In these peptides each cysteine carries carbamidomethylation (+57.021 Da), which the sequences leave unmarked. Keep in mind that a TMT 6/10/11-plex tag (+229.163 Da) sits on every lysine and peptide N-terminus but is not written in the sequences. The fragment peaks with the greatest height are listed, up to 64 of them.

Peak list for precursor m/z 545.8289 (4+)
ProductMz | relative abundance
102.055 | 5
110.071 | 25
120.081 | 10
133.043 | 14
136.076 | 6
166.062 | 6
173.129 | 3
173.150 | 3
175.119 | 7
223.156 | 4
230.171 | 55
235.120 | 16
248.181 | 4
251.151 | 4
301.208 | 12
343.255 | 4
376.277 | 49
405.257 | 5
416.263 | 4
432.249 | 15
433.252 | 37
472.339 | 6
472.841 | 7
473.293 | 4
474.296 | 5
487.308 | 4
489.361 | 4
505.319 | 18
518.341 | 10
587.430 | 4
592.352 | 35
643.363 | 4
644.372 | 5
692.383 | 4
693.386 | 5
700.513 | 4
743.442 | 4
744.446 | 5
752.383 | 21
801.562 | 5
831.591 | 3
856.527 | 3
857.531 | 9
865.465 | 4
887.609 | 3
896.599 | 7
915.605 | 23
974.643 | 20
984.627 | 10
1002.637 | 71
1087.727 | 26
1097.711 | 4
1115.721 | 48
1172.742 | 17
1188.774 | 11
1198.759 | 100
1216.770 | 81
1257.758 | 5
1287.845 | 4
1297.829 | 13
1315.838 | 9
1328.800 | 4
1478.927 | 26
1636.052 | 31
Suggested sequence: KITNSLTVLCSEK
Probability: 0.99
PTMs: only the fixed ones
Precursor mass error: +0.5 ppm
Intensity explained: 66%
Bonds covered: 12 of 12
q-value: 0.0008
From protein: Eukaryotic translation initiation factor 3 subunit J (EIF3J, O75822)
Residues: 198-210
Organism: Homo sapiens
Precursor neutral mass: 2179.286 Da
Residues whose order the peaks leave open: none
Ions assigned:
* 376.277 = y1
* 505.319 = y2
* 592.352 = y3
* 752.383 = y4
* 865.465 = y5
* 587.430 = b1
* 700.513 = b2
* 801.562 = b3
* 915.605 = b4
* 1002.637 = b5
* 1115.721 = b6
* 1216.770 = b7
* 1315.838 = b8
* 487.308 = y2-H2O
* 984.627 = b5-H2O
* 1097.711 = b6-H2O
* 1198.759 = b7-H2O
* 1297.829 = b8-H2O
* 887.609 = a4
* 974.643 = a5
* 1087.727 = a6
* 1188.774 = a7
* 1287.845 = a8
* 102.055 = imm(E)
* 133.043 = imm(C(cam))
* 230.171 = whole tag

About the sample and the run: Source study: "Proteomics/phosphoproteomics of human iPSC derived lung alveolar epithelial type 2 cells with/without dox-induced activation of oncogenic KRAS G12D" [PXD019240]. The specimen is from Homo sapiens. The protease here was trypsin. Measured on Q Exactive HF-X. Where isotope peaks gave a fragment's charge, it was converted to its singly charged m/z.